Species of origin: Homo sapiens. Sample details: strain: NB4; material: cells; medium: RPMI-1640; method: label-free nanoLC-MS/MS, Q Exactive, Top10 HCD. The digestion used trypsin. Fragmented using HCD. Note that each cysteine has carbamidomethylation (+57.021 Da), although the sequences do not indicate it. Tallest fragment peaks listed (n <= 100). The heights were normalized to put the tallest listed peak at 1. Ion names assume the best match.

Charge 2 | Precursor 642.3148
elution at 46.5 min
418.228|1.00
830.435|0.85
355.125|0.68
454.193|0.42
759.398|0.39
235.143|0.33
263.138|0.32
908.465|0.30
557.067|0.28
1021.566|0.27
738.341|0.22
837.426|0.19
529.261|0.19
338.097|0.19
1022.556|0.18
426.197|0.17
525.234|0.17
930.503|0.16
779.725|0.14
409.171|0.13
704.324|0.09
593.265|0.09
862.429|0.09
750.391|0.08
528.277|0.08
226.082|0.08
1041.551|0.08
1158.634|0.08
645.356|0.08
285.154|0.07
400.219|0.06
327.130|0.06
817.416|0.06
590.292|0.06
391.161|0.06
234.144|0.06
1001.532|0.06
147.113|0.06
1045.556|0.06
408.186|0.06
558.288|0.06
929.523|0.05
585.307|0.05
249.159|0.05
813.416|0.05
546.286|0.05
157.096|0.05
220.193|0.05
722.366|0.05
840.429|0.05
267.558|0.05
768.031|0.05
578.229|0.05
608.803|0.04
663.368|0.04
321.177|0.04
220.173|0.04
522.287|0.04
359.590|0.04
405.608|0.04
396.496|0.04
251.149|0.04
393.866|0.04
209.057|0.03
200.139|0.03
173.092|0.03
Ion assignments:
147.113,y1 +K
234.144,y2 +S
321.177,y3 +S
418.228,y4 +P
546.286,y5 +Q
645.356,y6 +V
759.398,y7 +N
830.435,y8 +A
226.082,b2 +(pyro)-QN
355.125,b3 +E
454.193,b4 +V
525.234,b5 +A
738.341,b7 +NV
400.219,y4-H2O
528.277,y5-H2O
529.261,y5-NH3
813.416,y8-NH3
209.057,b2-NH3
338.097,b3-NH3
327.130,a3
426.197,a4
285.154,internal-VAN
Sequence: (pyro)-QNEVANVQPSSK
Conf.: confident, 99%
Competing matches: none in contention
PTMs: cyclisation to pyroglutamate on the N-terminus; Precursor error: -0.2 ppm; Cleavages seen: 10 of 11; Protein's organism: Homo sapiens; Order taken from the database: Q1-N2